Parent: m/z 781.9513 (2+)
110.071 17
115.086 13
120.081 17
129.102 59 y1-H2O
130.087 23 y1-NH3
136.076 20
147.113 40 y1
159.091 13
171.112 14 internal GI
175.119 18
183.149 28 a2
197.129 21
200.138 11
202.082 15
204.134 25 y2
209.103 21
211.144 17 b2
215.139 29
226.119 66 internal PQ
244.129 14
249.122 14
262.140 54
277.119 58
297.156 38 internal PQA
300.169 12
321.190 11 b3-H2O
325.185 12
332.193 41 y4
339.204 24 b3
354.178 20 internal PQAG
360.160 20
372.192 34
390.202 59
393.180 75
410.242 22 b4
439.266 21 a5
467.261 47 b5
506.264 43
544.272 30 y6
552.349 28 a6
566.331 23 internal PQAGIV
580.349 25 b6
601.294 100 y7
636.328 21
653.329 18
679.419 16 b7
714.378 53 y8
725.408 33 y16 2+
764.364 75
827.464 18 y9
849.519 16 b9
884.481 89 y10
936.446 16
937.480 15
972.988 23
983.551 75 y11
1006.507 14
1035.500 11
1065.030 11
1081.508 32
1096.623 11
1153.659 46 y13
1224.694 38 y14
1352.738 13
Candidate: LPQAGIVGIIGPN(deam)GAGK
Probability correct: 0.98
Not ruled out: nothing close
Mods: deamidation on N13
Molecular formula: C70H119N19O21
Mass error: +3.4 ppm
Matched intensity: 56%
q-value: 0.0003

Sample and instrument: The specimen is from Maribacter sp. MAR_2009_72. Sample conditions: strain: MAR_2009_72 (DSM 29384); material: cells; medium: HaHa_100V with 0.3 g/L casamino acids; treatment: galactose; dose: 2 g/L; time: harvest at OD600 0.25. Peptides were produced with trypsin as the protease. Instrument: Q Exactive HF, HCD.